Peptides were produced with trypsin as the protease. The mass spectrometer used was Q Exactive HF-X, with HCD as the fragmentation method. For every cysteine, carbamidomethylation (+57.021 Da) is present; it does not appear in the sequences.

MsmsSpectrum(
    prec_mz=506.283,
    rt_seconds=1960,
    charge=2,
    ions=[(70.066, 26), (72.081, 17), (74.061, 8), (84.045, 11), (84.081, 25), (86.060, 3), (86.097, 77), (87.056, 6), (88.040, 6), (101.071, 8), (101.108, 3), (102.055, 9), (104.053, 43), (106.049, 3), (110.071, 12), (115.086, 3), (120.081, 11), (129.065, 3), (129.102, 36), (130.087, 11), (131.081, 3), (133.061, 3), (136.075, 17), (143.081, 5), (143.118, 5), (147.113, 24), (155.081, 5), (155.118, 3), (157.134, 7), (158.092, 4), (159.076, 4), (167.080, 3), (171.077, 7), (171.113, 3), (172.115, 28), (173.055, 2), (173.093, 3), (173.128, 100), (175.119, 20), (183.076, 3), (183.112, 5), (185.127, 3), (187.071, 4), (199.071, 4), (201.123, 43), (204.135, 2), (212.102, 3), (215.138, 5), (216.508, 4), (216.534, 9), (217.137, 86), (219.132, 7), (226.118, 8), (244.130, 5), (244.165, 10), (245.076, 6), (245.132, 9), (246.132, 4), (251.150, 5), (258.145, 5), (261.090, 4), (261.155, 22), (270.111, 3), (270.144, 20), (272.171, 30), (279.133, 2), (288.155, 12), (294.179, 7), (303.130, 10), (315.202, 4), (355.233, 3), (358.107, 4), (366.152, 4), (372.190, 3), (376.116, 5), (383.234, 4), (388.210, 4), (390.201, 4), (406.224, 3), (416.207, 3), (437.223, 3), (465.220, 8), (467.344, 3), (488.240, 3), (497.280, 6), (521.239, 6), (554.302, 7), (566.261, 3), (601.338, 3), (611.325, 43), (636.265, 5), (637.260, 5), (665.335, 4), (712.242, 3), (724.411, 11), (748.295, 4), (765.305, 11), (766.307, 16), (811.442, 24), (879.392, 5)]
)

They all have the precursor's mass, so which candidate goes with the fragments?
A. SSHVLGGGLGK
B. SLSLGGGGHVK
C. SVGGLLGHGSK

The peptide is SLSLGGGGHVK (B). In terms of matched b and y ions, the counts are 2 for A, 9 for B and 2 for C.

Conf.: confident
Explained peaks: a2 at 173.13, Imm-L/I at 86.10, y7 at 611.33, b2 at 201.12, y1-H2O at 129.10, Imm-K-NH3 at 84.08, y9 at 811.44, y1 at 147.11, b3-H2O at 270.14, Imm-V at 72.08, b3 at 288.16, Imm-H at 110.07, y1-NH3 at 130.09, y8 at 724.41, y6 at 554.30, y5 at 497.28, internal SLG at 258.15, b2-H2O at 183.11, Imm-K at 101.11, y9 2+ at 406.22